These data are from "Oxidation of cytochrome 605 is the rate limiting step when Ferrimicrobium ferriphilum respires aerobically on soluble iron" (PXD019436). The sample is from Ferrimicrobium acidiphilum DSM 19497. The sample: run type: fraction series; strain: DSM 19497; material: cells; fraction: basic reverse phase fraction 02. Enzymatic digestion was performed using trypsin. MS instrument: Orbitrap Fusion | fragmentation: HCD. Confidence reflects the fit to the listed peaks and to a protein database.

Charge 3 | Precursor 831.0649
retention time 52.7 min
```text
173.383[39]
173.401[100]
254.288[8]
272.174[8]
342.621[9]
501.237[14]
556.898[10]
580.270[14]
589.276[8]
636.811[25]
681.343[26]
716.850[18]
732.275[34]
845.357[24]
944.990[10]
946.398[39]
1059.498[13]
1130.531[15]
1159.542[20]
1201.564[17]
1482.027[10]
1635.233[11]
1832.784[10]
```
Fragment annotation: y5 732.275 | y6 845.357 | y7 946.398 | y8 1059.498 | y9 1130.531 | y10 1201.564 | b12-H2O 1159.542
Sequence: TGVEM[Oxidation]EALTAASIAALTIYDM[Oxidation]C[Carbamidomethyl]K (highly likely)
Modifications: oxidation on M5, oxidation on M21 and carbamidomethylation on C22; Chemical formula: C105H175N25O38S3; Theoretical neutral mass: 2490.1692 Da; Error: +1.5 ppm; Matched intensity: 34%; Protein match: Cyclic pyranopterin monophosphate synthase (moaC, A0A0D8FXC7); Residues: 109-131; Species: Ferrimicrobium acidiphilum; Observed mass: 2490.173 Da